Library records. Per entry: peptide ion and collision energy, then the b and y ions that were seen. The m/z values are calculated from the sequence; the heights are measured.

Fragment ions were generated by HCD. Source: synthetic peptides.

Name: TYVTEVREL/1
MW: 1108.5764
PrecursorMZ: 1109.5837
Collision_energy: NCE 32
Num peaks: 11
265.118 29 b2
364.187 17 b3
417.246 14 y3
465.234 10 b4
516.314 100 y4
594.277 22 b5
645.357 5 y5
693.345 13 b6
746.404 10 y6
849.446 38 b7
978.489 25 b8

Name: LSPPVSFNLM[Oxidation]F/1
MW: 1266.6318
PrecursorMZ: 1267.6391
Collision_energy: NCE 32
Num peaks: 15
201.123 1 b2
298.176 1 b3
313.122 23 y2
395.229 4 b4
426.206 11 y3
494.297 4 b5
540.249 3 y4
581.329 4 b6
687.317 3 y5
728.398 11 b7
774.349 3 y6
842.441 10 b8
955.525 8 b9
970.470 7 y8
1067.523 100 y9

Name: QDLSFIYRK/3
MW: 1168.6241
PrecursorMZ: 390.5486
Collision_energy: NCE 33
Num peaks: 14
147.113 17 y1
233.642 3 y3^2
244.093 4 b2
290.184 6 y4^2
303.214 8 y2
357.177 4 b3
363.719 10 y5^2
407.235 15 y6^2
463.777 1 y7^2
466.277 100 y3
521.290 1 y8^2
579.361 81 y4
726.430 23 y5
813.462 27 y6

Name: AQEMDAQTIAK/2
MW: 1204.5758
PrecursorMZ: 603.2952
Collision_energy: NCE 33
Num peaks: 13
147.113 13 y1
200.103 100 b2
218.150 23 y2
329.146 30 b3
331.234 11 y3
432.282 22 y4
560.340 12 y5
567.777 1 y10^2
575.213 4 b5
631.377 28 y6
746.404 44 y7
877.445 49 y8
1006.487 90 y9

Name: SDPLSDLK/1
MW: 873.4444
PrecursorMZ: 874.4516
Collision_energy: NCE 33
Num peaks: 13
147.113 7 y1
203.066 2 b2
260.197 19 y2
300.119 14 b3
375.224 13 y3
413.203 57 b4
462.256 25 y4
500.235 4 b5
575.340 5 y5
615.262 7 b6
672.393 100 y6
728.346 9 b7
787.420 2 y7

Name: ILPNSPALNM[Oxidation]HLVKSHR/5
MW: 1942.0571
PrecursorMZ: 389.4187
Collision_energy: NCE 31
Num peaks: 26
175.119 83 y1
200.109 8 y3^2
227.175 36 b2
264.156 6 y4^2
292.844 7 y7^3
312.178 24 y2
313.690 4 y5^2
324.228 6 b3
370.232 11 y6^2
379.870 2 y9^3
399.210 67 y3
417.564 6 y10^3
438.271 8 b4
438.762 49 y7^2
441.243 3 y11^3
473.594 11 y12^3
512.279 16 y8^2
525.303 4 b5
527.305 77 y4
569.301 52 y9^2
625.843 26 y10^2
626.373 100 y5
661.362 23 y11^2
709.888 3 y12^2
739.457 59 y6
876.516 27 y7

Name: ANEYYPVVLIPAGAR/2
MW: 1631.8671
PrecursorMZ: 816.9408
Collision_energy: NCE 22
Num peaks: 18
186.087 4 b2
315.130 10 b3
471.267 26 y5
478.193 17 b4
496.816 6 y10^2
578.348 9 y11^2
584.352 9 y6
641.257 29 b5
697.436 12 y7
796.504 7 y8
837.378 2 b7
895.572 3 y9
936.446 4 b8
992.625 100 y10
1049.530 5 b9
1155.688 16 y11
1162.614 8 b10
1318.752 6 y12

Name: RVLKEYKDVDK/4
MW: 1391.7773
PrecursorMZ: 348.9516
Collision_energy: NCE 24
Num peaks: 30
147.113 31 y1
238.621 8 y4^2
249.182 4 b4^2
256.177 79 b2
262.140 56 y2
302.669 5 y5^2
306.524 7 b7^3
313.703 35 b5^2
342.182 9 y8^3
344.866 53 b8^3
361.208 41 y3
369.261 100 b3
377.889 9 b9^3
379.877 4 y9^3
384.200 41 y6^2
395.235 22 b6^2
416.231 25 b10^3
448.722 31 y7^2
459.282 26 b7^2
476.235 68 y4
497.356 24 b4
512.769 41 y8^2
516.795 16 b8^2
566.330 6 b9^2
569.311 4 y9^2
604.330 15 y5
626.398 16 b5
767.393 8 y6
789.462 6 b6
896.436 6 y7

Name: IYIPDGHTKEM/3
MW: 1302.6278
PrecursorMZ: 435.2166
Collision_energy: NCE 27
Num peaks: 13
150.058 3 y1
277.155 26 b2
279.101 1 y2
351.666 4 y6^2
409.179 3 y7^2
457.705 100 y8^2
508.244 4 y4
514.247 31 y9^2
595.779 3 y10^2
645.302 2 y5
702.324 6 y6
817.351 7 y7
914.404 36 y8

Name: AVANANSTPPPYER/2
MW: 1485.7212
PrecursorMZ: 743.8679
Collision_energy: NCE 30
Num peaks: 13
171.113 15 b2
242.150 6 b3
356.193 8 b4
427.230 13 b5
430.219 12 y7^2
541.273 3 b6
628.305 9 b7
859.431 100 y7
946.463 34 y8
1060.506 29 y9
1131.543 13 y10
1245.586 7 y11
1316.623 6 y12

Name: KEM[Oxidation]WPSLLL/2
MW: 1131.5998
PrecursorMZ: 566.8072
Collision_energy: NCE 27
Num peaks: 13
132.102 16 y1
245.186 25 y2
344.660 2 b5^2
388.176 3 b6^2
405.180 3 b3
444.718 2 b7^2
501.260 3 b8^2
542.355 5 y5
591.260 7 b4
728.434 2 y6
775.344 16 b6
888.428 100 b7
1001.512 27 b8

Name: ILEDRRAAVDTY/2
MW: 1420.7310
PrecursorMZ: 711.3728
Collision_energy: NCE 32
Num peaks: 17
182.081 6 y1
227.175 4 b2
283.129 5 y2
392.227 2 b6^2
427.746 1 b7^2
463.264 3 b8^2
471.245 1 b4
476.254 29 y8^2
512.799 3 b9^2
533.767 11 y9^2
570.312 100 b10^2
598.289 2 y10^2
620.836 5 b11^2
627.346 2 b5
654.831 2 y11^2
795.400 3 y7
951.501 1 y8